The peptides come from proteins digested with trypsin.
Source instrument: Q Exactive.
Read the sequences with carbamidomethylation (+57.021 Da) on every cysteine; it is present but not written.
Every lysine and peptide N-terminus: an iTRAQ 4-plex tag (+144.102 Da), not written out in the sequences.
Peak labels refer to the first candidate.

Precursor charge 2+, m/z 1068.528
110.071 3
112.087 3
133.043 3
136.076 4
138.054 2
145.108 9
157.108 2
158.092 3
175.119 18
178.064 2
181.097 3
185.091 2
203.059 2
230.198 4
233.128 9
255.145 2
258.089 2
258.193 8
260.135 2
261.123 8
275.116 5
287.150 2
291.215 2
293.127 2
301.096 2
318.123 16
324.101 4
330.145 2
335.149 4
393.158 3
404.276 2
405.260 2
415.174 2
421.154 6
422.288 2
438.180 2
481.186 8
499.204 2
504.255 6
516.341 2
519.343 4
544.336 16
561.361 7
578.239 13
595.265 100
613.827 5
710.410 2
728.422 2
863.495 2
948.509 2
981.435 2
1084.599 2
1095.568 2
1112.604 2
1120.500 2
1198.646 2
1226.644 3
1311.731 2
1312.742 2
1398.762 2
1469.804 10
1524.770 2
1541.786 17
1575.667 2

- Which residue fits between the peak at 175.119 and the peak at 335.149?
  That is a gap of 160.030, so it matches cysteine (C) with carbamidomethylation (residue mass 160.031).

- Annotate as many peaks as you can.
  y1 +R = 175.119, y2 +C = 335.149, y4 +PY = 595.265, b1 +L = 258.193, b2 +F = 405.260, b3 +R = 561.361, b8 = 1112.604, b9 +N = 1226.644, b9 2+ = 613.827, b12 +LSD = 1541.786, y1-H2O = 157.108, y1-NH3 = 158.092, y2-NH3 = 318.123, y3-NH3 = 481.186, y4-NH3 = 578.239, b3-NH3 = 544.336, b5-NH3 = 728.422, b7-NH3 = 948.509, b8-NH3 = 1095.568, b12-NH3 = 1524.770, a1 = 230.198, a8 = 1084.599, a9 = 1198.646, internal PS = 185.091, internal PY-CO = 233.128, internal PY = 261.123, internal YC = 324.101, internal PYC = 421.154, internal RPSY = 504.255, imm. R-NH3 = 112.087, imm. C(cam) = 133.043, imm. Y = 136.076, tag ion = 145.108

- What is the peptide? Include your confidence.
  LFRPSYGFNLSDPYCR (0.99)

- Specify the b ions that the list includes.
  b1, b2, b3, b8, b9 and b12.

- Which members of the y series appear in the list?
  y1, y2 and y4.

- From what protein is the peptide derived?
  Fibrous sheath-interacting protein 2 (Fsip2, A2ARZ3), residues 76 to 91.

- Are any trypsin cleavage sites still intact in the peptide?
  There are none.